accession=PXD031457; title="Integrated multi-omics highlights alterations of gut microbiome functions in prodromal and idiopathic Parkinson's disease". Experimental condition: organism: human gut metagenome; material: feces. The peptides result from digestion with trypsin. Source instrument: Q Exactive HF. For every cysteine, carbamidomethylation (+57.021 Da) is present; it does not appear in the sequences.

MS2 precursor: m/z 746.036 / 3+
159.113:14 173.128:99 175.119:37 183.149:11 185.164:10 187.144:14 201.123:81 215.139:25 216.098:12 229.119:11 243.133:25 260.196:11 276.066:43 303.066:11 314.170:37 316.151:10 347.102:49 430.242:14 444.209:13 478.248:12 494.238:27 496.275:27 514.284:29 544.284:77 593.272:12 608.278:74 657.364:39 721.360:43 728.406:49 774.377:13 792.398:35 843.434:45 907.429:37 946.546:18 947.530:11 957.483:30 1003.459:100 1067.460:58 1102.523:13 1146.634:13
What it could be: {"TVLEALNTDLVCDAINTAM[Oxidation]R": 0.99}
Mods: oxidation on M19 | Chemical formula: C92H158N26O34S2 | Monoisotopic mass: 2235.0875 Da | Matched intensity: 88% | Bonds covered: 10 of 19 | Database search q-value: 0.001
Explained peaks:
a2 173.128
y1 175.119
b2 201.123
int LE-CO 215.139
int NT 216.098
int DL 229.119
int LE 243.133
int CD 276.066
int LEA 314.170
int CDA 347.102
y4-CH4SO 430.242
int LNTD 444.209
y4 494.238
b5-H2O 496.275
b5 514.284
y5-CH4SO 544.284
y5 608.278
y6-CH4SO 657.364
y6 721.360
y7-CH4SO 728.406
y7-H2O 774.377
y7 792.398
y8-CH4SO 843.434
y8 907.429
b9 957.483
y9-CH4SO 1003.459
y9 1067.460
y10-CH4SO 1102.523